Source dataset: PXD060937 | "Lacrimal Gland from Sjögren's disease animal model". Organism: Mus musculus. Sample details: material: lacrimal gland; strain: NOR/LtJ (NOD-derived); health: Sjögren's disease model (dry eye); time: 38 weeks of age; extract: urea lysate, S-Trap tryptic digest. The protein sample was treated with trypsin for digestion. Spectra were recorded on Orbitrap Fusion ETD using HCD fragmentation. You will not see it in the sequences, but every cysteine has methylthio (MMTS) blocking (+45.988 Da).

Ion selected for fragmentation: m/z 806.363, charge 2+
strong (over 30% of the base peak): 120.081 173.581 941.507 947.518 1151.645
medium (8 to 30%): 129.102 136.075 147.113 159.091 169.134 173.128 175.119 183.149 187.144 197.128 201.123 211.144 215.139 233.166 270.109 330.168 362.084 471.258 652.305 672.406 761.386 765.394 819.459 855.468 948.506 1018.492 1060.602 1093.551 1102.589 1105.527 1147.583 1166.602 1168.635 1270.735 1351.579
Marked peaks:
* 147.113 = y1+
* 1018.492 = y8+
* 1105.527 = y9+
* 1351.579 = y11+
* 129.102 = y1-H2O+
* 233.166 = a2+
* 120.081 = imm(F)
* 136.075 = imm(Y)
Top hit: FIPCSPFSDYVYK
P(correct): 90%
Modifications: only the fixed ones
Calculated mass: 1610.7149 Da
Share of listed intensity explained: 17%
Backbone bonds with an ion: 4 of 12
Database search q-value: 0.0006
Protein's organism: Mus musculus
Measured neutral mass: 1610.711 Da
Order not shown by the fragments: F1-I2, P3-C4, P6-Y12
Another precursor seems to contribute: DCPVPLPGDGDLLVR/2 at m/z 806.40, with y1+ 175.119, b3+ 362.084, y6+ 672.406, y9+ 941.507, y11+ 1151.645